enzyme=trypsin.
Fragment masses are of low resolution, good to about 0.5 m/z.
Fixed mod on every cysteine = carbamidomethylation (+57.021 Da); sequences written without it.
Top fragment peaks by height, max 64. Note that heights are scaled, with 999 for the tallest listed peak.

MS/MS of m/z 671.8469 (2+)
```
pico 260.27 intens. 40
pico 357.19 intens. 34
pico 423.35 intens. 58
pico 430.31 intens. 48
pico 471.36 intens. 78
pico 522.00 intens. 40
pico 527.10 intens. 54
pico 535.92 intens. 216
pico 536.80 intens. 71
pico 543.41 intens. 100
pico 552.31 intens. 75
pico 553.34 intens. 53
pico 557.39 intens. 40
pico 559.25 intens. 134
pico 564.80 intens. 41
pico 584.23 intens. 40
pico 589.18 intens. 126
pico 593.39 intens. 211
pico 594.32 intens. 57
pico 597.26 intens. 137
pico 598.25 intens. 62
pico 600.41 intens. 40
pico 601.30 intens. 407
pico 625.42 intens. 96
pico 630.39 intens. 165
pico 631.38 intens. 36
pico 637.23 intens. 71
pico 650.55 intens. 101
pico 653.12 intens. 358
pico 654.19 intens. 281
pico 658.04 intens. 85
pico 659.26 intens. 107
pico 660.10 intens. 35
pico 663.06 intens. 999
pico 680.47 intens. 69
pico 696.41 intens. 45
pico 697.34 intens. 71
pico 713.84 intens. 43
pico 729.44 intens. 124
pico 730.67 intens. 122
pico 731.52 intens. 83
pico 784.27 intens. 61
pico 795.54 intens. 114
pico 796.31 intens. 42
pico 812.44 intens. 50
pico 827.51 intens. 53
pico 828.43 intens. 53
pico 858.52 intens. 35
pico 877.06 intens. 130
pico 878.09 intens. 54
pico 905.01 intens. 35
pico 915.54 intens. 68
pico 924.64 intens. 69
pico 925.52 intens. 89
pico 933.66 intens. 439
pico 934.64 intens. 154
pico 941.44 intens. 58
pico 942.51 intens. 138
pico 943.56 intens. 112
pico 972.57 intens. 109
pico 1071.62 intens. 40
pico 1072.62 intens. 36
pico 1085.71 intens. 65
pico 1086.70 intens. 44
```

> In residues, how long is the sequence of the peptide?
It contains 13 residues.

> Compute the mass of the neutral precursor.
In daltons, 1341.679, from (m/z − 1.00728) × 2.

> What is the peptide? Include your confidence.
QELGGEVAEALAR
Confidence: very strong

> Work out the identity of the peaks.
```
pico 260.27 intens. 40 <n/a>
pico 357.19 intens. 34 <n/a>
pico 423.35 intens. 58 <n/a>
pico 430.31 intens. 48 <y(4)>
pico 471.36 intens. 78 <n/a>
pico 522.00 intens. 40 <n/a>
pico 527.10 intens. 54 <n/a>
pico 535.92 intens. 216 <n/a>
pico 536.80 intens. 71 <n/a>
pico 543.41 intens. 100 <y(11)++>
pico 552.31 intens. 75 <n/a>
pico 553.34 intens. 53 <n/a>
pico 557.39 intens. 40 <n/a>
pico 559.25 intens. 134 <y(5)>
pico 564.80 intens. 41 <n/a>
pico 584.23 intens. 40 <n/a>
pico 589.18 intens. 126 <n/a>
pico 593.39 intens. 211 <n/a>
pico 594.32 intens. 57 <n/a>
pico 597.26 intens. 137 <b(6)-NH3>
pico 598.25 intens. 62 <b(6)-NH3 isotope>
pico 600.41 intens. 40 <n/a>
pico 601.30 intens. 407 <n/a>
pico 625.42 intens. 96 <n/a>
pico 630.39 intens. 165 <y(6)>
pico 631.38 intens. 36 <y(6) isotope>
pico 637.23 intens. 71 <n/a>
pico 650.55 intens. 101 <n/a>
pico 653.12 intens. 358 <n/a>
pico 654.19 intens. 281 <n/a>
pico 658.04 intens. 85 <n/a>
pico 659.26 intens. 107 <n/a>
pico 660.10 intens. 35 <n/a>
pico 663.06 intens. 999 <precursor-H2O++>
pico 680.47 intens. 69 <n/a>
pico 696.41 intens. 45 <b(7)-NH3>
pico 697.34 intens. 71 <n/a>
pico 713.84 intens. 43 <n/a>
pico 729.44 intens. 124 <y(7)>
pico 730.67 intens. 122 <n/a>
pico 731.52 intens. 83 <n/a>
pico 784.27 intens. 61 <b(8)>
pico 795.54 intens. 114 <n/a>
pico 796.31 intens. 42 <n/a>
pico 812.44 intens. 50 <n/a>
pico 827.51 intens. 53 <n/a>
pico 828.43 intens. 53 <n/a>
pico 858.52 intens. 35 <y(8)>
pico 877.06 intens. 130 <n/a>
pico 878.09 intens. 54 <n/a>
pico 905.01 intens. 35 <n/a>
pico 915.54 intens. 68 <y(9)>
pico 924.64 intens. 69 <n/a>
pico 925.52 intens. 89 <n/a>
pico 933.66 intens. 439 <n/a>
pico 934.64 intens. 154 <n/a>
pico 941.44 intens. 58 <n/a>
pico 942.51 intens. 138 <n/a>
pico 943.56 intens. 112 <n/a>
pico 972.57 intens. 109 <y(10)>
pico 1071.62 intens. 40 <n/a>
pico 1072.62 intens. 36 <n/a>
pico 1085.71 intens. 65 <y(11)>
pico 1086.70 intens. 44 <y(11) isotope>
```

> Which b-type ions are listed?
b8.